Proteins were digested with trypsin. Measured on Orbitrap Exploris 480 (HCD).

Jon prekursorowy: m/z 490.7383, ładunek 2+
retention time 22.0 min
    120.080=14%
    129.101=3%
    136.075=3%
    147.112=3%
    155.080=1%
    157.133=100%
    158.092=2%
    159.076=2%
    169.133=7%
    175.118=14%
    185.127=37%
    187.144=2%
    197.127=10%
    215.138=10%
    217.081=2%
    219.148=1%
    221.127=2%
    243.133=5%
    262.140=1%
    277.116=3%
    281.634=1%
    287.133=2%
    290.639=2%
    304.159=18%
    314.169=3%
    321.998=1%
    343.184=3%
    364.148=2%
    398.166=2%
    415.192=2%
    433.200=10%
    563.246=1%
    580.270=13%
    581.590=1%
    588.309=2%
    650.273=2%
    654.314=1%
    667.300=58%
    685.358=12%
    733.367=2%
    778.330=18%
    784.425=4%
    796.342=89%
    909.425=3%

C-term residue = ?
R, arginine.

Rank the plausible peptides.
ALESFEER
Reliability: 0.99

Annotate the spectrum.
175.118 is y1 +R; 304.159 is y2 +E; 433.200 is y3 +E; 580.270 is y4 +F; 290.639 is y4++; 667.300 is y5 +S; 796.342 is y6 +E; 909.425 is y7 +L; 185.127 is b2 +AL; 314.169 is b3 +E; 158.092 is y1-NH3; 287.133 is y2-NH3; 415.192 is y3-H2O; 563.246 is y4-NH3; 281.634 is y4-H2O++; 650.273 is y5-NH3; 778.330 is y6-H2O; 157.133 is a2; 215.138 is int LE-CO; 217.081 is int ES; 243.133 is int LE; 277.116 is int FE; 364.148 is int ESF; 120.080 is Imm-F